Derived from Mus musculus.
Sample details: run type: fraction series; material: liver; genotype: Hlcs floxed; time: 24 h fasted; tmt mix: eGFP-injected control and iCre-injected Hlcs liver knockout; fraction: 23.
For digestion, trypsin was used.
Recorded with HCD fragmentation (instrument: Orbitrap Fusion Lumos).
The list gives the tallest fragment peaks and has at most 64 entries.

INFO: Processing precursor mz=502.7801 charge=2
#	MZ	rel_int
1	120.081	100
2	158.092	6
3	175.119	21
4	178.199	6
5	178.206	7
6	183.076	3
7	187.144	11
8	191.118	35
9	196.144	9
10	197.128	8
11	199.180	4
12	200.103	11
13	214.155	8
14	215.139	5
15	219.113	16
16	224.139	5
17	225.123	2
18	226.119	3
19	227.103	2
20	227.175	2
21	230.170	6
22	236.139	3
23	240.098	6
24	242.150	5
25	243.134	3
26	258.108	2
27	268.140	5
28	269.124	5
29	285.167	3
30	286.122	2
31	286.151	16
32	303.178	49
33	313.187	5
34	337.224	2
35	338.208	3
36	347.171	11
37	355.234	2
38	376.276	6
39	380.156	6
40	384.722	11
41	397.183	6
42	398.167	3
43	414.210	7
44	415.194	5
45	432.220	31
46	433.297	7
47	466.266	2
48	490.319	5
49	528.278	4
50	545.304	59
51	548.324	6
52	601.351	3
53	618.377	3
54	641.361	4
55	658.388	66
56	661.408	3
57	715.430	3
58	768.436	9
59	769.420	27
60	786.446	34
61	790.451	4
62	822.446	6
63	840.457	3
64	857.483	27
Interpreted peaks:
ion	m/z
y1 +R	175.119
y2 +Q	303.178
y3 +E	432.220
y4 +I	545.304
y5 +L	658.388
y6 +Q	786.446
y7 +A	857.483
b2 +FA	219.113
b3 +Q	347.171
y1-17	158.092
y2-18	285.167
y2-17	286.151
y3-18	414.210
y3-17	415.194
y4-17	528.278
y5-17	641.361
y6-18	768.436
y6-17	769.420
y6-18^2+	384.722
y7-17	840.457
a2	191.118
int. LI-28	199.180
int. AQ	200.103
int. QL-28	214.155
int. IE-28	215.139
int. IE-18	225.123
int. LI	227.175
int. EQ-18	240.098
int. QL	242.150
int. IE	243.134
int. EQ	258.108
int. AQL	313.187
int. QLI	355.234
imm(F)	120.081
Suggested sequence: FAQLIEQR
Confidence: 0.99
PTMs: none
Elemental formula: C45H73N13O13
Explained intensity: 81%
Cleavages seen: 7 of 7
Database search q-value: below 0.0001
Protein match: Lysophosphatidic acid phosphatase type 6 (Acp6, Q8BP40)
Position in protein: 265-272
Neutral mass: 1003.546 Da
Residues whose order the peaks leave open: none